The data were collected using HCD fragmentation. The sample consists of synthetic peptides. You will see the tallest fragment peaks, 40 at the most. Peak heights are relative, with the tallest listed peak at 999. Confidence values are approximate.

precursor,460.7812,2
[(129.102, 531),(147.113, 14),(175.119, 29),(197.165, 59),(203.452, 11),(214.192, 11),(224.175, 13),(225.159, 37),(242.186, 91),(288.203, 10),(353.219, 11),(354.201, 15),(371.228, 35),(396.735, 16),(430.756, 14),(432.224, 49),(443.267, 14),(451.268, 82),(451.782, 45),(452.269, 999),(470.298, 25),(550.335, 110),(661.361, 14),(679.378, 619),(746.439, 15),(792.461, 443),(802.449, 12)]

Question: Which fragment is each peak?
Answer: 175.119 y1+; 214.192 a2+; 224.175 b2-H2O+; 225.159 b2-NH3+; 242.186 b2+; 288.203 y2+; 353.219 b3-H2O+; 354.201 b3-NH3+; 371.228 b3+; 396.735 y6++; 451.268 y3+; 452.269 p-NH3++; 470.298 b4+; 550.335 y4+; 661.361 y5-H2O+; 679.378 y5+; 746.439 b6+; 792.461 y6+

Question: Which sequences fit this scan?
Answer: KIEVYLR (firm, 99%)